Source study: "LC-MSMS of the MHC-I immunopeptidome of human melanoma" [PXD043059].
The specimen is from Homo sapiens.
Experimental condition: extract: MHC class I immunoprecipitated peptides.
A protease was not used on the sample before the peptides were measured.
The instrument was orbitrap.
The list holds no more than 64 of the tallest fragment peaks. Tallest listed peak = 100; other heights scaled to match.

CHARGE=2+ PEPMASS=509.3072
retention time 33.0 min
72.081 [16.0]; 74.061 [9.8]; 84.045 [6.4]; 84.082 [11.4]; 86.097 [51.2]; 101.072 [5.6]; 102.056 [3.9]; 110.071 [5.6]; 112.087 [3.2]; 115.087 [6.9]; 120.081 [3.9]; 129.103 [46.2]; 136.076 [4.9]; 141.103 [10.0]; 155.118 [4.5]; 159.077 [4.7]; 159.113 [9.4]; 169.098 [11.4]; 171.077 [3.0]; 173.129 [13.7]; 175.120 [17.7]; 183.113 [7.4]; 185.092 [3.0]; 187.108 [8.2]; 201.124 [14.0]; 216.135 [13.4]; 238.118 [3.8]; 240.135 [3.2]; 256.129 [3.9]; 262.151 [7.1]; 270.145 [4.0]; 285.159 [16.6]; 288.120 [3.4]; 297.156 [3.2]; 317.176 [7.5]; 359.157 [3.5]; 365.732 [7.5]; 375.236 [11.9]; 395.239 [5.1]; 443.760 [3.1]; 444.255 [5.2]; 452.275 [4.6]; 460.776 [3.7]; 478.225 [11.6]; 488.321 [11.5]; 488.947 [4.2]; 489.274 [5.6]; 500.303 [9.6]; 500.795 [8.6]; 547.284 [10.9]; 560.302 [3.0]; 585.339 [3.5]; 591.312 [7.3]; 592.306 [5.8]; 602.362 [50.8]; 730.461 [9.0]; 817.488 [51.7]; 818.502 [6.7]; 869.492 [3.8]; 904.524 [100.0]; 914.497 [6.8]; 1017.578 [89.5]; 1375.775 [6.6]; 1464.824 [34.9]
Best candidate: ISSKNIISR (0.99)
Calculated mass: 1016.5978 Da
Error: +2.0 ppm
Share of listed intensity explained: 50%
Bonds covered: 8 of 8
Protein's organism: Homo sapiens
Observed mass: 1016.600 Da
Residues whose order the peaks leave open: none
Identified fragments: imm(K-NH3) (84.082); imm(L/I) (86.097); imm(R-NH3) (112.087); a2+ (173.129); y1+ (175.120); b2-H2O+ (183.113); b2+ (201.124); internal SK (216.135); y2+ (262.151); b3-H2O+ (270.145); y6++ (365.732); y3+ (375.236); y8-H2O++ (443.760); y8-NH3++ (444.255); y4+ (488.321); precursor-H2O++ (500.303); precursor-NH3++ (500.795); y5-NH3+ (585.339); y5+ (602.362); y6+ (730.461); y7+ (817.488); y8+ (904.524)